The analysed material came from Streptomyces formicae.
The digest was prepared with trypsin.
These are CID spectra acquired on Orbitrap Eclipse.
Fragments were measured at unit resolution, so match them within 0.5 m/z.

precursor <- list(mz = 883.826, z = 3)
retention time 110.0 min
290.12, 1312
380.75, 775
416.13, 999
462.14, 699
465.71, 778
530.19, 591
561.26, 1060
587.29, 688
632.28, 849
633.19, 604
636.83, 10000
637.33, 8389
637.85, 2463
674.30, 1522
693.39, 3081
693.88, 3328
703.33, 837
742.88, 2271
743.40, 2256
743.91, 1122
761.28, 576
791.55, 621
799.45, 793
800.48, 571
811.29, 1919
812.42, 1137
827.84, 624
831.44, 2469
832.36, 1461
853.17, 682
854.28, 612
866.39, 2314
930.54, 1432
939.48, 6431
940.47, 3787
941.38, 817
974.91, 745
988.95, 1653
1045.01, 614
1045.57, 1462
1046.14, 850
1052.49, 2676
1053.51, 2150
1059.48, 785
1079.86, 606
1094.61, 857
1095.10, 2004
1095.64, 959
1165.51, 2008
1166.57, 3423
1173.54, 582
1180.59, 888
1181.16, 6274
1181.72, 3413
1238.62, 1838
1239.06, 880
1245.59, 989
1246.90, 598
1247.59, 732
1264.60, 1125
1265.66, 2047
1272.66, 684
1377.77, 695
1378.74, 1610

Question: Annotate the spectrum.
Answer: 290.12 = y2 +DR, 462.14 = y4 +GD, 674.30 = y6 +LV, 811.29 = y7 +H, 939.48 = y9 +GA, 1052.49 = y10 +L, 1165.51 = y11 +I, 1264.60 = y12 +V, 1377.77 = y13 +L, 632.28 = b3 +[+304.2071]-QQA, 703.33 = b4 +A, 380.75 = b5++ +G, 831.44 = b6 +A, 930.54 = b7 +V, 465.71 = b7++, 1059.48 = b8 +E, 1173.54 = b9 +N, 587.29 = b9++, 1272.66 = b10 +V, 636.83 = b10++, 693.88 = b11++ +L, 742.88 = b12++ +V, 799.45 = b13++ +I, 988.95 = b17++, 1095.10 = b19++ +LV, 1181.16 = b21++ +GD, 1238.62 = b22++ +D, 1247.59 = y12-NH3, 561.26 = y5 or b2, 1045.57 = y21++ or b18++, 812.42 = y7 iso1, 832.36 = b6 iso1, 940.47 = y9 iso1, 1053.51 = y10 iso1

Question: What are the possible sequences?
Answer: [+304.2071]-QQAAGAVENVLVILGAHLVGDDR
Posterior probability: 0.99